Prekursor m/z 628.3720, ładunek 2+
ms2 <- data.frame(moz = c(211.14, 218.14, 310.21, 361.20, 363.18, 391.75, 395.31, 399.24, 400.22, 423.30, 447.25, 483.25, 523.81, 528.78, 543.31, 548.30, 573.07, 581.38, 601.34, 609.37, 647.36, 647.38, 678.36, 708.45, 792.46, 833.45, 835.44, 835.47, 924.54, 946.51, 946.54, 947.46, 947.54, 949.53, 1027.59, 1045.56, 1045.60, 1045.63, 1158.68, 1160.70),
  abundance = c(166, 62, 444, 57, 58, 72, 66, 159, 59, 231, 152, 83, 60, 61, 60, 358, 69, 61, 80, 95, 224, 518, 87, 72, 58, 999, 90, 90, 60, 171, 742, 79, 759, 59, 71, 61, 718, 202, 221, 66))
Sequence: PLVIWVTGTAAK
Confidence: near certain
Competing matches: none
Modifications: none | Chemical formula: C60H98N14O15 | Calculated mass: 1254.7336 Da | Mass error: -3.3 ppm | Cleavages seen: 7 of 11 | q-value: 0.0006 | Protein: ATP citrate synthase (NEF87_000072, A0ABY6HJT3) | Protein positions: 255-266 | Residues whose order the peaks leave open: G8-K12
Marked peaks: 447.25 is y5 | 548.30 is y6 +T | 647.38 is y7 +V | 833.45 is y8 +W | 946.54 is y9 +I | 1045.60 is y10 +V | 1158.68 is y11 +L | 211.14 is b2 +PL | 310.21 is b3 +V | 423.30 is b4 +I | 609.37 is b5 +W | 708.45 is b6 +V | 1027.59 is y10-H2O | 581.38 is a5 | 399.24 is internal VIW | 947.54 is y9 M+1

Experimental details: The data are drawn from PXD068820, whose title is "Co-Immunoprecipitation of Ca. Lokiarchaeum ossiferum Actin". Sample: Candidatus Lokiarchaeum ossiferum. Experimental condition: material: formaldehyde-crosslinked cell lysate; treatment: anti-Lokiactin antibody pull-down; extract: immunoprecipitation, on-bead digest. Protein digestion was performed with trypsin. Acquisition was done on timsTOF HT.